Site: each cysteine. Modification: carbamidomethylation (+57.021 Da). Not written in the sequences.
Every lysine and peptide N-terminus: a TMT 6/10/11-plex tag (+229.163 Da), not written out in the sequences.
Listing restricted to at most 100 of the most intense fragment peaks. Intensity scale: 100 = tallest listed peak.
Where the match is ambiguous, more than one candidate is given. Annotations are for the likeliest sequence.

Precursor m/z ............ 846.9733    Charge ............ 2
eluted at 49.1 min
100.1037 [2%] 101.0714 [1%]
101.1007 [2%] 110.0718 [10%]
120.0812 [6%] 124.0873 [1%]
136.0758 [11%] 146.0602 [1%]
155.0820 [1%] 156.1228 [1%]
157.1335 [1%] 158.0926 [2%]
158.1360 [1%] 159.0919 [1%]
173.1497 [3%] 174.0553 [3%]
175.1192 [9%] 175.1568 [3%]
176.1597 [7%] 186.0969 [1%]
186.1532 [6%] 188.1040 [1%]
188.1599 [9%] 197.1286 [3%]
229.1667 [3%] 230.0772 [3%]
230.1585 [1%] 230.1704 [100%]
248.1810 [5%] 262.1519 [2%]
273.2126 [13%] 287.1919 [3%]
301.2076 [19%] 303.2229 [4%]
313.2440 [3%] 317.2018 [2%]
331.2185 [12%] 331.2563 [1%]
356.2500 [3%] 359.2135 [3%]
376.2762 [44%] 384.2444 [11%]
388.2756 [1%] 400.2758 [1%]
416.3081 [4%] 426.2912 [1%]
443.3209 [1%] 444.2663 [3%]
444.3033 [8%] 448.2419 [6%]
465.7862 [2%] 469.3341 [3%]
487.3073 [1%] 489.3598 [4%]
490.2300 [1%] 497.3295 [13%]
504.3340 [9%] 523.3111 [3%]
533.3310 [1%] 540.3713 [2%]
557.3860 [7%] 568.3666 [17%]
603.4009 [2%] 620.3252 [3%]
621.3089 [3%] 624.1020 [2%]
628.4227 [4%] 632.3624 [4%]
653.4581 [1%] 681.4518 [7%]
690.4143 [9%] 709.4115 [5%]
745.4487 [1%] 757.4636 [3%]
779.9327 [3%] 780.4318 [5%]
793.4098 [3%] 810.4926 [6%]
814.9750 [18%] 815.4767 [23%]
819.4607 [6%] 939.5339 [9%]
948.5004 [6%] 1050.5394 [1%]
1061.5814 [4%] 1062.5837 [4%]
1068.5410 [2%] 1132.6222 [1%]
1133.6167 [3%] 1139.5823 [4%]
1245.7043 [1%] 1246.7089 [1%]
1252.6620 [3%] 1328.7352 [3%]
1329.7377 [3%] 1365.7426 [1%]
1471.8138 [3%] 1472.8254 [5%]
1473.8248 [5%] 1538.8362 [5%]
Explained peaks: 376.2762 y1; 504.3340 y2; 690.4143 y3; 819.4607 y4; 948.5004 y5; 1061.5814 y6; 1132.6222 y7; 1245.7043 y8; 301.2076 b1; 448.2419 b2; 632.3624 b4; 745.4487 b5; 487.3073 y2-17; 1328.7352 y9-64; 384.2444 b2-64; 497.3295 b3-64; 568.3666 b4-64; 681.4518 b5-64; 810.4926 b6-64; 939.5339 b7-64; 273.2126 a1; 533.3310 a3; 814.9750 precursor-64^2+; 101.0714 Q immonium; 159.0919 W immonium; 230.1704 intact tag; 815.4767 precursor-64^2+ isotope; 1062.5837 y6 isotope; 1246.7089 y8 isotope; 1329.7377 y9-64 isotope
Peptide matches:
  AM[Oxidation]LAIEEWQK [0.99]
Mods: oxidation on M2; Molecular formula: C71[13C]8H127N15[15N]2O21S; Monoisotopic mass: 1691.9322 Da; Cleavages seen: 9 of 9; Species: Mus musculus; Precursor neutral mass: 1691.932 Da

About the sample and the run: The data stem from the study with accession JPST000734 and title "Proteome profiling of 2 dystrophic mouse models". Sample source (organism): Mus musculus. Conditions of this sample: strain: C57BL/6 background; material: tibialis anterior muscle; health: mixed: healthy and Duchenne muscular dystrophy models; time: 16 weeks of age; multiplexed genotypes: wild type, mdx, mdx52 (3 mice each); fraction: IEF fraction 56. Protease used: trypsin. Acquisition: HCD on Q Exactive.